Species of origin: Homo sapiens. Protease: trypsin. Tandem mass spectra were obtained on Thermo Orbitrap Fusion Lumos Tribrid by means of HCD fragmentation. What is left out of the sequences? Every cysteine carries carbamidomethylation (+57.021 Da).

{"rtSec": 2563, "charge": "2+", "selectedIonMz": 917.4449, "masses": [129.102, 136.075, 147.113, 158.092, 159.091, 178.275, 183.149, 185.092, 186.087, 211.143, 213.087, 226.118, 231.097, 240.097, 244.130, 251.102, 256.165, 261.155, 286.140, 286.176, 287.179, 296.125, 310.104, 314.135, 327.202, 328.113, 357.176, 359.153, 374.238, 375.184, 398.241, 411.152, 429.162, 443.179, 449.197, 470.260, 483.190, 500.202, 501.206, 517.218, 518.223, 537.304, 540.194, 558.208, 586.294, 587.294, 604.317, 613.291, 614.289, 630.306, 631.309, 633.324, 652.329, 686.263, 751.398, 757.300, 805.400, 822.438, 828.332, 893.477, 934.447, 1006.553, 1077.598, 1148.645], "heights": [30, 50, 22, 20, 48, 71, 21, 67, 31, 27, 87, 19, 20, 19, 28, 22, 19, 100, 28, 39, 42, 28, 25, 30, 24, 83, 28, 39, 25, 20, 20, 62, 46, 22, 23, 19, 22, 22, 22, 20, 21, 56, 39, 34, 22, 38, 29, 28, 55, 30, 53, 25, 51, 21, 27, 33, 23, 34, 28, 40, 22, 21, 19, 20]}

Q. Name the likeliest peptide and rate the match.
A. DPDTEQAALAAVDYINK
Probability: 99%
Next best: none close

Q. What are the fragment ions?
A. 261.155 y2, 213.087 b2, 328.113 b3, 185.092 a2, 411.152 b4-H2O, 537.304 y4, 652.329 y5, 136.075 immonium Y, 429.162 b4, 893.477 y8, 359.153 int. TEQ, 540.194 b5-H2O, 822.438 y7, 558.208 b5, 757.300 b7, 314.135 int. PDT, 129.102 y1-H2O, 296.125 int. PDT-H2O, 244.130 y2-NH3, 828.332 b8, 286.140 int. AVD, 357.176 int. AAVD, 751.398 y6, 374.238 y3, 310.104 b3-H2O, 327.202 int. AALA, 805.400 y7-NH3, 147.113 y1, 443.179 int. PDTE, 686.263 b6, 1006.553 y9, 231.097 int. TE, 1148.645 y11, 1077.598 y10, 256.165 int. AAL

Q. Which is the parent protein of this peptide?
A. Alpha-2-HS-glycoprotein (AHSG, P12763, Bos taurus), residues 34 to 50.

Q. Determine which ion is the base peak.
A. At m/z 261.155: y2, corresponding to the last 2 residues (NK), charge 1+.